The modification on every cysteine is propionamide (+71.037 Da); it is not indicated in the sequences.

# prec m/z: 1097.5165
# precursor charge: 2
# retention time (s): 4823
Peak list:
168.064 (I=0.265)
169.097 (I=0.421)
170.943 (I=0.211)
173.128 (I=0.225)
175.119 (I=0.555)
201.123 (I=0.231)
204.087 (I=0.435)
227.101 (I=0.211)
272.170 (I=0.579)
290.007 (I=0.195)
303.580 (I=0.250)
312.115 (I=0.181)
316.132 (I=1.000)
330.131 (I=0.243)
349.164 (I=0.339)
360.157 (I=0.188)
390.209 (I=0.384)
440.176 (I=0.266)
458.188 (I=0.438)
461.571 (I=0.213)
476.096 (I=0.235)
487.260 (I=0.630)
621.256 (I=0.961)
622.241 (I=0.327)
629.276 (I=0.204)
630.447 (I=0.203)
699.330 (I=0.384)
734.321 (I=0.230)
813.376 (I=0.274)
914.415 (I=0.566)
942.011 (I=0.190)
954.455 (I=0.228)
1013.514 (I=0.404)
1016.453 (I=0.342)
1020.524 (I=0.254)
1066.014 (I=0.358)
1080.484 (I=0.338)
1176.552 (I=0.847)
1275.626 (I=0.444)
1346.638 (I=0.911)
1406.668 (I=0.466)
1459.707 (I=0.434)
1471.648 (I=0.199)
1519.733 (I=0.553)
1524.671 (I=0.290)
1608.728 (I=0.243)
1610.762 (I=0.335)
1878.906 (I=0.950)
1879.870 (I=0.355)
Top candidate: PAM[Oxidation]PFDLMVYVTNPDGSPAR
Confidence: 98%
PTMs: oxidation on M3 | Elemental formula: C97H148N24O30S2 | Theoretical neutral mass: 2193.0235 Da | Bonds covered: 12 of 19 | From protein: Complement C3 (C3, Q2UVX4) | Residues: 365-384 | Organism: Bos taurus | Observed mass: 2193.018 Da
Labelled peaks:
169.10	b2
175.12	y1
316.13	b3
360.16	int(PFD)
487.26	y5
699.33	y7
813.38	y8
914.42	y9
1013.51	y10
1176.55	y11
1275.63	y12
1406.67	y13
1519.73	y14
1878.91	y17

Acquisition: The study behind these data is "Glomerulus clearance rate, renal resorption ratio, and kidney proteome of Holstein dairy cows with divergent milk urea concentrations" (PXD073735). Sampled organism(s): Bos taurus. Sample details: strain: German Holstein; material: kidney cortex and medulla; medium: total mixed ration, 15% crude protein. Proteolysis was carried out with trypsin. Acquired on Q Exactive HF.